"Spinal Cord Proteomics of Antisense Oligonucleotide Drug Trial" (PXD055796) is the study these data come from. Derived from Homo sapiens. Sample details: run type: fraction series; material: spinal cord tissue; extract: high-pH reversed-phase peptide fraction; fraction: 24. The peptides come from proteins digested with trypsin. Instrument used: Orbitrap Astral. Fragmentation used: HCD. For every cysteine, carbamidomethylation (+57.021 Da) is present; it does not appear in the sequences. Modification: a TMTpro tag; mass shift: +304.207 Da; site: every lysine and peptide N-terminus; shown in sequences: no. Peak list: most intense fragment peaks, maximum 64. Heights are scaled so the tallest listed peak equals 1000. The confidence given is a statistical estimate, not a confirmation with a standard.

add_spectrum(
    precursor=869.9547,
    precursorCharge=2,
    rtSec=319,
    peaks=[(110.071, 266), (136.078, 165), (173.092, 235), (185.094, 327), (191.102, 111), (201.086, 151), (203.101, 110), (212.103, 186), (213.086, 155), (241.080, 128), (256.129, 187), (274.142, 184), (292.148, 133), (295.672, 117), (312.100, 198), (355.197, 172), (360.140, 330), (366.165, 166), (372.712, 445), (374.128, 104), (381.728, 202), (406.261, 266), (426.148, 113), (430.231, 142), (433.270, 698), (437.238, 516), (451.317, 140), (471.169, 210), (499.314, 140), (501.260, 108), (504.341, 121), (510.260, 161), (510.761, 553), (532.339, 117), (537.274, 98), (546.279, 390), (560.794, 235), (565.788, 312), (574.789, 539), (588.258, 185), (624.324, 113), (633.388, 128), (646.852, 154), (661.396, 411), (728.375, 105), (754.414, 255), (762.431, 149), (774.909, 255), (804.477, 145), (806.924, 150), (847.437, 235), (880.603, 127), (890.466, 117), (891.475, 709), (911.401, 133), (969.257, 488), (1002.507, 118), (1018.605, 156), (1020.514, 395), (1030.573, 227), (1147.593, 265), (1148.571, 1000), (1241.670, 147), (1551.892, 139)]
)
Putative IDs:
* QVETEEAGVVTTAT: strong
Elemental formula: C67[13C]7H124N16[15N]2O29
Error: -0.5 ppm
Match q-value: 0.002
Protein's organism: Homo sapiens
Measured neutral mass: 1737.895 Da
Order not fixed by the main ion series: E3-T4, A7-G8, V9-T11, A13-T14
Fragment matches: {"173.092": "y2-H2O", "191.102": "y2", "274.142": "y3-H2O", "292.148": "y3", "360.140": "ETE internal", "433.270": "b1", "504.341": "a2", "532.339": "b2", "633.388": "a3", "762.431": "b4", "891.475": "b5", "1002.507": "b6-H2O", "1020.514": "b6", "1148.571": "b8"}